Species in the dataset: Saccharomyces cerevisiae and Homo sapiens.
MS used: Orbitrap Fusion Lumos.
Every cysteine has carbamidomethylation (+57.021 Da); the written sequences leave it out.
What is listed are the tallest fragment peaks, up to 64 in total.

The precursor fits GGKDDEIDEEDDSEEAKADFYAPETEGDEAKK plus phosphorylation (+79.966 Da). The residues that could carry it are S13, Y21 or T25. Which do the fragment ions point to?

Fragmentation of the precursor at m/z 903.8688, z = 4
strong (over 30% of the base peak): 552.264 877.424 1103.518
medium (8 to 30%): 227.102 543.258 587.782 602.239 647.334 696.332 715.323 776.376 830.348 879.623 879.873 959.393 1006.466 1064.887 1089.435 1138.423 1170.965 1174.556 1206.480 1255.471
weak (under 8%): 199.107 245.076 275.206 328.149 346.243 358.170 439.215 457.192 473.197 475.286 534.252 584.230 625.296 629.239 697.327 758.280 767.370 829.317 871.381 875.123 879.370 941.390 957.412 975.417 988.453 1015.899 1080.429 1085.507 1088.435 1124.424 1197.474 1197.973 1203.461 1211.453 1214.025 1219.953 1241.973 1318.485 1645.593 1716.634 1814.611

The site is S13, and the peptide is written GGKDDEIDEEDDS[Phospho]EEAKADFYAPETEGDEAKK. Placement on S13 fits b19^2 at 1064.887, b20^2 at 1138.423 and b16 at 1814.611; placement on Y21 does not. ion(s): y10^2 at 552.264, y8 at 877.424 and y10 at 1103.518 | fits: S13 | does not fit: T25.

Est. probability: 99%
Identified fragments: y10 1103.518 | y10^2 552.264 | y8 877.424 | b22-H3PO4^2 1206.480 | y6 647.334 | b7 715.323 | y9 1006.466 | b20^2 1138.423 | b20-H3PO4^2 1089.435 | int. PE 227.102 | y7 776.376 | p-H3PO4^4 M+1 879.623 | y11 1174.556 | b8 830.348 | b22^2 1255.471 | y11^2 587.782 | b19^2 1064.887 | y10-H2O^2 543.258 | p-H3PO4^4 M+2 879.873 | b9 959.393 | b6 602.239 | b21-H3PO4^2 1170.965 | b10 1088.435 | b11 1203.461 | y10-H2O 1085.507 | int. PE-CO 199.107 | b19-H3PO4^2 1015.899 | b21^2 1219.953 | y4 475.286 | b5 473.197 | b16 1814.611 | b16-H3PO4 1716.634 | int. PET 328.149 | y9-H2O 988.453 | b4 358.170 | p-H3PO4^4 879.370 | int. PETEGD 629.239 | b12 1318.485 | y3 346.243 | y8^2 439.215 | int. DE 245.076 | int. PETE 457.192 | y2 275.206 | b6-H2O 584.230 | b9-H2O 941.390 | y22-H3PO4^2 1214.025 | b15-H3PO4 1645.593